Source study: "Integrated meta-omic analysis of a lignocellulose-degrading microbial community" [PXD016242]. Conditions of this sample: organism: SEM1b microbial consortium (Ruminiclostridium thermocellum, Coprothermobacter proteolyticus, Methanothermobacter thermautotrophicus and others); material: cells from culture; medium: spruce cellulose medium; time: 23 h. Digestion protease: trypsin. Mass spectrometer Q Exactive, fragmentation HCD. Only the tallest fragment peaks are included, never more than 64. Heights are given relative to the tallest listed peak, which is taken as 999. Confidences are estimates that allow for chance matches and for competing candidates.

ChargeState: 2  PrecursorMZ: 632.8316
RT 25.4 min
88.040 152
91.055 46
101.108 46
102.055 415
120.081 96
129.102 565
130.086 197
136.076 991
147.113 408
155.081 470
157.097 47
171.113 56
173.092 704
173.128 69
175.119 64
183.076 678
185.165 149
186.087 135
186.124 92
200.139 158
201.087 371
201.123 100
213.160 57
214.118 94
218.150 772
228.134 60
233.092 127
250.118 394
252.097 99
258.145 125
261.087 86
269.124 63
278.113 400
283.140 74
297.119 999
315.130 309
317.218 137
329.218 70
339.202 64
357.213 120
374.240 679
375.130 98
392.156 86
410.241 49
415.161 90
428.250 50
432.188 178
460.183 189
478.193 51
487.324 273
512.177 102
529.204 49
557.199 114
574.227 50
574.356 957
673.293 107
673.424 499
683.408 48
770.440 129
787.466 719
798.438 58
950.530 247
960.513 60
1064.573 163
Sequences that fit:
1. EANYNVSIGVAK	0.99
Molecular formula: C55H89N15O19; Explained intensity: 83%; Backbone bonds with an ion: 10 of 11; Protein match: D-3-phosphoglycerate dehydrogenase (serA, L7VNB8); Taxon: Thermoclostridium stercorarium; Observed mass: 1263.649 Da
Fragment assignments: 101.108 imm K; 102.055 a1; 129.102 y1-H2O; 130.086 y1-NH3; 136.076 imm Y; 147.113 y1; 157.097 int(GV); 171.113 int(IG); 173.092 a2; 183.076 b2-H2O; 186.087 int(AN); 186.124 int(NV-CO); 200.139 y2-H2O; 201.087 b2; 201.123 y2-NH3; 214.118 int(NV); 218.150 y2; 228.134 int(GVA); 250.118 int(NY-CO); 258.145 int(SIG); 278.113 int(NY); 297.119 b3-H2O; 315.130 b3; 317.218 y3; 357.213 y4-NH3; 374.240 y4; 392.156 int(NYN); 460.183 b4-H2O; 478.193 b4; 487.324 y5; 574.227 b5-H2O; 574.356 y6; 673.293 b6-H2O; 673.424 y7; 770.440 y8-NH3; 787.466 y8; 950.530 y9; 1064.573 y10